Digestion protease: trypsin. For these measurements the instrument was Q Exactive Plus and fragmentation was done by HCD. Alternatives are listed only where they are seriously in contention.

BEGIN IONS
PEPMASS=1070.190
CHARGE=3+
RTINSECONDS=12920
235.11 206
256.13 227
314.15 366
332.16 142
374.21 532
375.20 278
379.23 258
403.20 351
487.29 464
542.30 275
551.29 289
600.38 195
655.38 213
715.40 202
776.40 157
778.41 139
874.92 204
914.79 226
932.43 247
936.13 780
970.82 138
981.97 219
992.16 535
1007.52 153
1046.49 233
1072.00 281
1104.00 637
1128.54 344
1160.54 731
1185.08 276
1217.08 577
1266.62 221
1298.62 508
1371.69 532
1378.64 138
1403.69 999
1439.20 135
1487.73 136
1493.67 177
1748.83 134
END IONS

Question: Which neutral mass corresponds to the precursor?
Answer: Neutral mass: 3207.548 Da; formula: (m/z − 1.00728) × 3.

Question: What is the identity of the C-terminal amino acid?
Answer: Residue: lysine (K).

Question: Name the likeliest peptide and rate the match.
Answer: FSPAPLYILDEVDAALDM[Oxidation]SHTQNIGSM[Oxidation]LK (high, 99%)

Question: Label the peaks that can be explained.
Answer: {"235.11": "b2", "256.13": "SPA internal", "314.15": "b3-H2O", "332.16": "b3", "374.21": "PLY internal", "375.20": "a4", "379.23": "PAPL internal", "403.20": "b4", "487.29": "y5-CH4SO", "542.30": "PAPLY internal", "551.29": "y5", "600.38": "y6-CH4SO", "655.38": "PAPLYI internal", "715.40": "PLYILD internal", "776.40": "b7", "778.41": "y7", "874.92": "y16^2", "932.43": "y17^2", "981.97": "y18^2", "992.16": "y27^3", "1007.52": "y9", "1046.49": "y19^2", "1072.00": "y20-CH4SO^2", "1104.00": "y20^2", "1128.54": "y21-CH4SO^2", "1160.54": "y21^2", "1185.08": "y22-CH4SO^2", "1217.08": "y22^2", "1266.62": "y23-CH4SO^2", "1298.62": "y23^2", "1371.69": "y25-CH4SO^2", "1378.64": "y12", "1403.69": "y25^2", "1439.20": "y26^2", "1487.73": "y27^2", "1493.67": "y13", "1748.83": "y16"}